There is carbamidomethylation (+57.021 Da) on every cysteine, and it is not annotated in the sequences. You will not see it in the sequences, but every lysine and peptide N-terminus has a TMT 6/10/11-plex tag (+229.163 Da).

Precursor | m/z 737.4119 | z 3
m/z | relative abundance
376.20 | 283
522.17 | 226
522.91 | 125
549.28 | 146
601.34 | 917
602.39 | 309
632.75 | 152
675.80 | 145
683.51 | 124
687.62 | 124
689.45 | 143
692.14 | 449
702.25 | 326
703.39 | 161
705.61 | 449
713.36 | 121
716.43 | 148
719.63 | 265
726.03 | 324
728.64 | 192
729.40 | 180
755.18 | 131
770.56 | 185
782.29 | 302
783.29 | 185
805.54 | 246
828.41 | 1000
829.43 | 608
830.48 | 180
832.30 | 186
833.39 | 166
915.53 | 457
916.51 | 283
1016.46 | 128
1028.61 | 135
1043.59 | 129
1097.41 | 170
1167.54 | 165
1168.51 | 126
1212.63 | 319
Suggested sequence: DEALAVPAGNPLMTPQK
Match probability: 90%
Mods: only the fixed ones
Chemical formula: C92[13C]8H166N22[15N]2O29S
Calculated mass: 2209.2182 Da
Error: -2.0 ppm
Share of listed intensity explained: 52%
Cleavages seen: 7 of 16
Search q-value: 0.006
From protein: Dedicator of cytokinesis protein 9 (Dock9, Q8BIK4)
Protein positions: 1207-1223
Taxon: Mus musculus
Precursor neutral mass: 2209.214 Da
Peak labels:
828.41: b6
601.34: y3
829.43: b6 13C
692.14: y11++
702.25: y4
602.39: y3 13C
376.20: y1
805.54: b14++
522.17: y7++
1167.54: b10
703.39: y4 13C
632.75: b11++
689.45: b12++
755.18: b13++
1043.59: y7
1168.51: b10 13C

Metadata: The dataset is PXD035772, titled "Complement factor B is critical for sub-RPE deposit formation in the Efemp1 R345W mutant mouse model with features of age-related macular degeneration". The material is from Mus musculus. Proteins were subjected to digestion with trypsin. Acquisition: CID on Orbitrap Fusion Lumos. Fragment masses are of low resolution, good to about 0.5 m/z.